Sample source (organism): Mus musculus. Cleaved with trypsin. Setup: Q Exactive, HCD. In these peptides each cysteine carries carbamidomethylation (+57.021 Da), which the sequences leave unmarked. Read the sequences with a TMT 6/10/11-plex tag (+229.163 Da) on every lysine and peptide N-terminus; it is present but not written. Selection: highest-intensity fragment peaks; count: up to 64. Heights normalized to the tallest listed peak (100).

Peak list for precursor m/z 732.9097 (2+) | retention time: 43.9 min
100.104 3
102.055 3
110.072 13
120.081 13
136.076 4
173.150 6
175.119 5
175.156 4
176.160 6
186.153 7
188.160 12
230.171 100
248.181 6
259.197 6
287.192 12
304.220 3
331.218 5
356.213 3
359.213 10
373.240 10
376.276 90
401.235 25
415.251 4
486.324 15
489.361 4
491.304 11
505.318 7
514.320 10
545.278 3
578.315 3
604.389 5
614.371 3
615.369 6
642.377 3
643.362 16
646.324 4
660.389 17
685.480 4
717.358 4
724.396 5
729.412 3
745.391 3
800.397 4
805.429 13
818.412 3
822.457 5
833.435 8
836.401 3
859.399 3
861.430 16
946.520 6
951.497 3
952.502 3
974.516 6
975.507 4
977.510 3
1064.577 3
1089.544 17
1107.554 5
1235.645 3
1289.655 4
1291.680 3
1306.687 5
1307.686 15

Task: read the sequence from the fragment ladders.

With a charge of 2+, the precursor at m/z 732.9097 amounts to 1463.805 Da as a neutral molecule.

y series (read from the C-terminus; start 19.018, water plus a proton):
y1 376.276: +357.258 = K(+229.16)
y2 491.304: +115.028 = D
y3 604.389: +113.085 = L/I
y 822.457: +218.068 = tentatively A + M(+15.99), or M + S, order unknown
y 951.497: +129.040 = E
y 1064.577: +113.080 = L/I
MH+ - last y ion: 400.24 = tentatively G + N, after taking off the terminal +229.16, order unknown

b series, N-terminal end first, starting from the mass of a proton (1.007):
b1 287.192: +286.185 = G with the terminal +229.16
b2 401.235: +114.043 = N
b3 514.320: +113.085 = L/I
b4 643.362: +129.042 = E
b 861.430: +218.068 = tentatively A + M(+15.99), or M + S, order unknown
b 974.516: +113.086 = L/I
b 1089.544: +115.028 = D
Difference between MH+ less water and the last b ion: 357.26 = K(+229.16)

Reading, N- to C-terminus: GNLE<gap 218.068>LDK (unresolved stretches are given as masses). Each L may be isoleucine.

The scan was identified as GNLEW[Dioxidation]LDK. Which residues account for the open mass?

218.068 Da is W[Dioxidation], whose residues add up to 218.069.
Its calculated mass is 1463.803 Da, and the precursor gives 1463.805.

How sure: 90%
Fragment annotation: 102.055 -> immonium E | 230.171 -> intact tag | 259.197 -> a1 | 287.192 -> b1 | 373.240 -> a2 | 376.276 -> y1 | 401.235 -> b2 | 486.324 -> a3 | 491.304 -> y2 | 514.320 -> b3 | 604.389 -> y3 | 615.369 -> a4 | 643.362 -> b4 | 724.396 -> precursor-NH3++ | 805.429 -> y4-NH3 | 822.457 -> y4 | 833.435 -> a5 | 861.430 -> b5 | 946.520 -> a6 | 951.497 -> y5 | 952.502 -> y5 isotope | 974.516 -> b6 | 1064.577 -> y6 | 1089.544 -> b7